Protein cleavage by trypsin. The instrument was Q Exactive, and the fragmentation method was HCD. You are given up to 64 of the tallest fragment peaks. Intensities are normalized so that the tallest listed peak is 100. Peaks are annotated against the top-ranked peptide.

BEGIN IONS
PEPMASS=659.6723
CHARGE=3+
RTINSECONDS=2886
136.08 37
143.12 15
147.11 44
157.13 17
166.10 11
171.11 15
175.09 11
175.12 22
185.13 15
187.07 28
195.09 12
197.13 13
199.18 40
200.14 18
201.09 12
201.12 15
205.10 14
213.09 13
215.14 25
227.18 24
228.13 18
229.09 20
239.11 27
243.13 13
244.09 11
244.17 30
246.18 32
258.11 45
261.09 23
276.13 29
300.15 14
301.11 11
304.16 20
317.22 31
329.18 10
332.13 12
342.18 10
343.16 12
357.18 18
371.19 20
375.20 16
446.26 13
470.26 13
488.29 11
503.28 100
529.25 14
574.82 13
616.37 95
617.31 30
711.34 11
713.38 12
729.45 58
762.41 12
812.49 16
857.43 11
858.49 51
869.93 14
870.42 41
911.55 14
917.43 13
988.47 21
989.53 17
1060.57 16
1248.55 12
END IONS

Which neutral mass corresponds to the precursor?
The m/z less the proton mass (1.00728), all multiplied by 3, is 1975.995 Da.

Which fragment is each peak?
503.28 = y5, 616.37 = y6, 729.45 = y7, 858.49 = y8, 258.11 = int(GEA), 147.11 = y1, 246.18 = y2, 317.22 = y3, 988.47 = b10, 304.16 = b3, 371.19 = int(IGEA), 228.13 = int(GVA), 357.18 = int(LEN), 989.53 = y9, 1060.57 = y10, 375.20 = b4, 205.10 = b2, 300.15 = int(IGE), 917.43 = b9, 446.26 = y4, 1248.55 = b12, 332.13 = int(EAM), 488.29 = b5, 301.11 = int(ENG)

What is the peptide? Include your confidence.
FGVALENGEAMEIIGEAVK, very high, 99%

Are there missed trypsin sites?
No missed sites.